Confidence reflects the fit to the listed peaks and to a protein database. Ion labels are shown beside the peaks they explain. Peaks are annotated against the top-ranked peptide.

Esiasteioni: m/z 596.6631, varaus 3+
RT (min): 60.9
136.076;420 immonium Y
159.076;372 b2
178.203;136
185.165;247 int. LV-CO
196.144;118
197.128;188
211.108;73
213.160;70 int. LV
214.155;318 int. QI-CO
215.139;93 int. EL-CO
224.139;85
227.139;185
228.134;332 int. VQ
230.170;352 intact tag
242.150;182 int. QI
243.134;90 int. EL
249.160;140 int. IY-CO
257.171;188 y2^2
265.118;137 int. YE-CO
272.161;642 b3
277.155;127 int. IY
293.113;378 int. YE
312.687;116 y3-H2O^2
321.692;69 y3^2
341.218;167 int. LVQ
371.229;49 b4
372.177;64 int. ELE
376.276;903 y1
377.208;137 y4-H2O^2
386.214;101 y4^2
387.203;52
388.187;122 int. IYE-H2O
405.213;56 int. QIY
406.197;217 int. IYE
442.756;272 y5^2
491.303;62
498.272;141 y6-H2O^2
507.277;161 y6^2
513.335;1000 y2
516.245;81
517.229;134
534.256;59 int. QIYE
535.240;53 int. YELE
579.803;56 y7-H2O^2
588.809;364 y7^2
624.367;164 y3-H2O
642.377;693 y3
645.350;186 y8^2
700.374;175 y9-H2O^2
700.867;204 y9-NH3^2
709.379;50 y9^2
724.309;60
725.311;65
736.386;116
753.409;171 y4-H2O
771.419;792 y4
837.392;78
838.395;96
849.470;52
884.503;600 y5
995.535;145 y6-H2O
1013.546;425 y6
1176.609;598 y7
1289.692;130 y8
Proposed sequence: SALVQIYELEEHK[TMT6plex]
P(correct): 99%
PTMs: a TMT 6/10/11-plex tag on K13 | Molecular formula: C78[13C]4H131N18[15N]O25 | Precursor mass error: +0.4 ppm | Bonds covered: 11 of 12 | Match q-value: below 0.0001 | From protein: 5'-AMP-activated protein kinase subunit gamma-1 (Prkag1, O54950) | Location: 100-112 | Precursor neutral mass: 1786.967 Da

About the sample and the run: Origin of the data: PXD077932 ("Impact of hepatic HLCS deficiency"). The sample was obtained from Mus musculus. The digestion used trypsin. Fragment spectra were generated by HCD and measured on Orbitrap Fusion Lumos.